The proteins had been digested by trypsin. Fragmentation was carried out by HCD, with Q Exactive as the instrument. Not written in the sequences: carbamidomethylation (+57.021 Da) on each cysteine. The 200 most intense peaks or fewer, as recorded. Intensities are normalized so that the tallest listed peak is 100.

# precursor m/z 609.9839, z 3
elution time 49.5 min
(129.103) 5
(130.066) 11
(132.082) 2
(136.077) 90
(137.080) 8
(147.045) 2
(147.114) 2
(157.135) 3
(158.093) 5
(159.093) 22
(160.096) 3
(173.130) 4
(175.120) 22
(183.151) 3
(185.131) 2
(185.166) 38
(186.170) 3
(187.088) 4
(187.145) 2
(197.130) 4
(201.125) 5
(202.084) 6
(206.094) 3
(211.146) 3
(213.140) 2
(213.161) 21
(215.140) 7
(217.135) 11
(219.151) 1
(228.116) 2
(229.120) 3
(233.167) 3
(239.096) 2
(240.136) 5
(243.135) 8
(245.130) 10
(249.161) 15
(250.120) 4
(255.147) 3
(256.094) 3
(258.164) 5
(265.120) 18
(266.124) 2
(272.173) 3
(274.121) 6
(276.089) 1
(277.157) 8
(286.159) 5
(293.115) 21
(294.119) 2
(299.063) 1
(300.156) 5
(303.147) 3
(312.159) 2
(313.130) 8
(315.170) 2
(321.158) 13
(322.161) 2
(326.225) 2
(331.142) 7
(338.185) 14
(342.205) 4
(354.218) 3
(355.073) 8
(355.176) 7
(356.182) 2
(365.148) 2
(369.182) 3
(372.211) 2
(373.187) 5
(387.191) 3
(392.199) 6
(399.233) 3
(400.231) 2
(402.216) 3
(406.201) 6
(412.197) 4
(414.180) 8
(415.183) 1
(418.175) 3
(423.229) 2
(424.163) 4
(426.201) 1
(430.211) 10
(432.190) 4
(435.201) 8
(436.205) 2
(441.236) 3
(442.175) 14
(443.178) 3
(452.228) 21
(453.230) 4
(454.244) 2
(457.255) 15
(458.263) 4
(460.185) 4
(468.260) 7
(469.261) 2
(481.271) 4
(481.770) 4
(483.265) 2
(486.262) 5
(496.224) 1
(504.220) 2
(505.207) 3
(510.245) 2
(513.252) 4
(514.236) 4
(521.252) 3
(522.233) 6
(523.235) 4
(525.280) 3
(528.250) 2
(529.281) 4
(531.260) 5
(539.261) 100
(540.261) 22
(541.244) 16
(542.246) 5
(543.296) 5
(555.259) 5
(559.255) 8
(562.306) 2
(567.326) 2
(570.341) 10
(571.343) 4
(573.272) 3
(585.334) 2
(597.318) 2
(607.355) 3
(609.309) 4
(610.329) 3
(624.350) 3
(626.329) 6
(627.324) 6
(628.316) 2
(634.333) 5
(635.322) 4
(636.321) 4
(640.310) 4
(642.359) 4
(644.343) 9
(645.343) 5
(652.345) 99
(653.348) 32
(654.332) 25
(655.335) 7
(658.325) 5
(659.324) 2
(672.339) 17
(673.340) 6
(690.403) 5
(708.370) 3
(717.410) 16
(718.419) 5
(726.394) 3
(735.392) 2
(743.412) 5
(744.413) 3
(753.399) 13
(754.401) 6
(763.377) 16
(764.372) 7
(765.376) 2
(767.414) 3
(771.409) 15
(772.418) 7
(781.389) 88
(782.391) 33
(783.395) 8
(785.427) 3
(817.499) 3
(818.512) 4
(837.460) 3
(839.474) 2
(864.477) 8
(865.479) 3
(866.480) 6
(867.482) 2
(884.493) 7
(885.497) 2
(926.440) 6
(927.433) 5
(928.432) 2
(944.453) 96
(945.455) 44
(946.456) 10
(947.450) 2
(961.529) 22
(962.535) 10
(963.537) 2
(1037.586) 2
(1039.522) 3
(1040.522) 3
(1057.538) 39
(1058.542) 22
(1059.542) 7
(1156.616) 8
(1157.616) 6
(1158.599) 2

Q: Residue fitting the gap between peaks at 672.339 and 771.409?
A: Gap: 99.070 | Match: valine (V) | Residue mass: 99.068

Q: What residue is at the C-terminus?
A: Residue: arginine (R).

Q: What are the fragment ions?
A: 136.077 imm(Y); 137.080 imm(Y)+i; 158.093 y1-NH3; 159.093 imm(W); 160.096 imm(W)+i; 173.130 int LS-CO; 175.120 y1; 185.166 a2; 186.170 a2+i; 201.125 int LS; 202.084 int SN; 213.161 b2; 215.140 int LE-CO; 243.135 int LE; 249.161 int LY-CO; 258.164 int WV-CO; 265.120 int YE-CO; 266.124 int YE-CO+i; 274.121 int SW; 277.157 int LY; 286.159 int WV; 293.115 int YE; 294.119 int YE+i; 300.156 int LEG; 313.130 int GSW-H2O; 315.170 int LSN; 321.158 y2-NH3; 322.161 y2-NH3+i; 331.142 int GSW; 338.185 y2; 342.205 b3; 355.176 int SWV-H2O; 356.182 int SWV-H2O+i; 365.148 int SNY; 373.187 int SWV; 387.191 int LEGS; 406.201 int LYE; 430.211 int GSWV; 435.201 y3-NH3; 436.205 y3-NH3+i; 452.228 y3; 453.230 y3+i; 458.263 a5; 460.185 int EGSW; 486.262 b5; 521.252 y4-H2O; 522.233 y4-NH3; 523.235 y4-NH3+i; 539.261 y4; 540.261 y4+i; 562.306 int WVLY; 634.333 y5-H2O; 635.322 y5-NH3; 636.321 y5-NH3+i; 644.343 a6; 645.343 a6+i; 652.345 y5; 653.348 y5+i; 654.332 b6-H2O; 655.335 b6-H2O+i; 672.339 b6; 673.340 b6+i; 743.412 a7; 744.413 a7+i; 753.399 b7-H2O; 754.401 b7-H2O+i; 763.377 y6-H2O; 771.409 b7; 772.418 b7+i; 781.389 y6; 782.391 y6+i; 783.395 y6+2i; 866.480 b8-H2O; 867.482 b8-H2O+i; 884.493 b8; 885.497 b8+i; 926.440 y7-H2O; 944.453 y7; 945.455 y7+i; 946.456 y7+2i; 947.450 y7+3i; 1039.522 y8-H2O; 1040.522 y8-H2O+i; 1057.538 y8; 1058.542 y8+i; 1059.542 y8+2i; 1156.616 y9; 1157.616 y9+i; 1158.599 b10-H2O

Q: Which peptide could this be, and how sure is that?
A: VLEGSWVLYELSNYR
Probability correct: 0.99

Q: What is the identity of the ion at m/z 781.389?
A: m/z 781.389 is identified as y6, representing the last 6 residues (ELSNYR), charge 1+.

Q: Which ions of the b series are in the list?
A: b2, b3, b5, b6, b7 and b8.